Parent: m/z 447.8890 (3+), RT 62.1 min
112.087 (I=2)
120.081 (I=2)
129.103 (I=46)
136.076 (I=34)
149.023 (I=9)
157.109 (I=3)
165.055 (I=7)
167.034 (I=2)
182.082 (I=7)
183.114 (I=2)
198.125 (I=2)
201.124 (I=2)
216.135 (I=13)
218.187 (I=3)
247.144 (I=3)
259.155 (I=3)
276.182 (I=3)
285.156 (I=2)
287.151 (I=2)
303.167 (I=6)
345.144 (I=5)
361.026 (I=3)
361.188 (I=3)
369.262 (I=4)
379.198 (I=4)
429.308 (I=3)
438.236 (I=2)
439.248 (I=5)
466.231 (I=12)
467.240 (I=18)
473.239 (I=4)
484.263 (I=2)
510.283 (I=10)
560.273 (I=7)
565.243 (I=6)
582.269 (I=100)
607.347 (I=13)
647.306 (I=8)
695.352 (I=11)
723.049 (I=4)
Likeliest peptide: RFYDLSSKYY
Probability: 99%
Close rivals: -
Calculated mass: 1340.6401 Da
Precursor mass error: +3.8 ppm
Share of listed intensity explained: 69%
Bond coverage: 7 of 9
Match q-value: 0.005
Residues whose order the peaks leave open: R1-Y3
Identified fragments: 182.082 is y(1); 345.144 is y(2); 473.239 is y(3); 560.273 is y(4); 647.306 is y(5); 467.240 is b(3); 582.269 is b(4); 695.352 is b(5); 287.151 is b(2)-NH3; 565.243 is b(4)-NH3; 276.182 is a(2); 439.248 is a(3); 183.114 is int(LS-H2O); 198.125 is int(SK-H2O); 201.124 is int(LS); 216.135 is int(SK); 285.156 is int(SSK-H2O); 303.167 is int(SSK); 361.188 is int(SKY-H2O); 379.198 is int(SKY); 466.231 is int(SSKY); 112.087 is immonium R-NH3; 120.081 is immonium F; 136.076 is immonium Y

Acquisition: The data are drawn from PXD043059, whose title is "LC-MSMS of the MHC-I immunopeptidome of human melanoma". In terms of species, the sample is from Homo sapiens. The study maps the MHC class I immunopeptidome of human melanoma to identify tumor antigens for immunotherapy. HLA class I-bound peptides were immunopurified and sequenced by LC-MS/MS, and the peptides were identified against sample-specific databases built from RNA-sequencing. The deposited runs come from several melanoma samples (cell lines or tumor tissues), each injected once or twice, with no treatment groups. Conditions of this sample: extract: MHC class I immunoprecipitated peptides. Take into account that no protease digestion was applied to these peptides. Analysis was carried out on orbitrap.